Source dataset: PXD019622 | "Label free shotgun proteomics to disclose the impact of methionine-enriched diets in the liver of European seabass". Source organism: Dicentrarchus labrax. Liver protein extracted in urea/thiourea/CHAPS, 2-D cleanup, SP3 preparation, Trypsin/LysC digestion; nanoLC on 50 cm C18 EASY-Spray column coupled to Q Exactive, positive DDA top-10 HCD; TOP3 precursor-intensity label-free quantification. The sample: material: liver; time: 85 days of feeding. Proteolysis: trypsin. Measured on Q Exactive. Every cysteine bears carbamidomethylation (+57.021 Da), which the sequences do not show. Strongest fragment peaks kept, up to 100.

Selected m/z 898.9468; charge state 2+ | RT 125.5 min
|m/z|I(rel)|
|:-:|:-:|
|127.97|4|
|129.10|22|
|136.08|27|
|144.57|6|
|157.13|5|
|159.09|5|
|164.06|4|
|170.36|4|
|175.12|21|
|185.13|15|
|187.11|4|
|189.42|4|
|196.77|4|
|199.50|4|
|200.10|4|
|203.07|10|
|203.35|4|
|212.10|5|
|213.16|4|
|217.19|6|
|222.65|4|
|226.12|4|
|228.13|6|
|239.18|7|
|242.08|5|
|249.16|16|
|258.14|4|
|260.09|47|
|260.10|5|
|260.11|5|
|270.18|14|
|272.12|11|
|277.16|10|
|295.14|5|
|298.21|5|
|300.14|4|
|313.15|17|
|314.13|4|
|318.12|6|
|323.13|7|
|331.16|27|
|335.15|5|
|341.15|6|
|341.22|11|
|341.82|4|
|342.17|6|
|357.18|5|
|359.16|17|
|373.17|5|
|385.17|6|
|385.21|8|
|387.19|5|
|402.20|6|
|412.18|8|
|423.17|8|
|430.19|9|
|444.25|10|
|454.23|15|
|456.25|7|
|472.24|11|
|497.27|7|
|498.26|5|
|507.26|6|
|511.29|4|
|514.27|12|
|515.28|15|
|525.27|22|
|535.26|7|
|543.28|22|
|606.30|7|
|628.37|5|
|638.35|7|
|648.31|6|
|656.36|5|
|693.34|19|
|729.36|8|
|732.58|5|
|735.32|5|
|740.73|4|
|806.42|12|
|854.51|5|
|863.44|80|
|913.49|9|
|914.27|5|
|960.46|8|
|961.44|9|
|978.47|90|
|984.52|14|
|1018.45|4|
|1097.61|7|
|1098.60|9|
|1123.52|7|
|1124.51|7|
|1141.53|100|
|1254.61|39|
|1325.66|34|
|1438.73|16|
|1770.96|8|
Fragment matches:
* 1141.53 = y(10)
* 978.47 = y(9)
* 863.44 = y(8)
* 260.09 = b(3)
* 1254.61 = y(11)
* 1325.66 = y(12)
* 331.16 = a(4)
* 136.08 = imm Y
* 543.28 = b(6)
* 525.27 = b(6)-18
* 175.12 = y(1)
* 693.34 = y(6)
* 359.16 = b(4)
* 249.16 = internal-LY-28
* 1438.73 = y(13)
* 515.28 = a(6)
* 454.23 = b(5)-18
* 185.13 = internal-LA
* 270.18 = internal-GVL
* 806.42 = y(7)
* 272.12 = internal-DGV
* 341.22 = internal-GVLA
* 472.24 = b(5)
* 444.25 = a(5)
* 203.07 = b(2)
* 277.16 = internal-LY
* 961.44 = y(9)-17
* 385.21 = internal-DGVL
* 960.46 = y(9)-18
* 606.30 = y(5)
* 535.26 = y(4)
* 1124.51 = y(10)-17
* 638.35 = b(7)-18
* 1123.52 = y(10)-18
* 341.15 = b(4)-18
* 318.12 = y(2)-17
* 242.08 = b(3)-18
* 628.37 = a(7)
* 298.21 = internal-LAL
* 656.36 = b(7)
* 373.17 = internal-N[Deamidated]GLS
* 335.15 = y(2)
* 157.13 = internal-LA-28
* 213.16 = internal-VL
* 258.14 = internal-GLS
Top candidate: SDGVLALYN[Deamidated]GLSASLCR - 99%
PTMs: deamidation on N9
Precursor mass error: +0.9 ppm
Intensity explained: 71%
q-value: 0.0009
From protein: Mitochondrial dicarboxylate carrier (slc25a10b, A0A8P4GS38)
Location: 53-69
Taxon: Dicentrarchus labrax
Order not shown by the fragments: S1-D2, S14-L15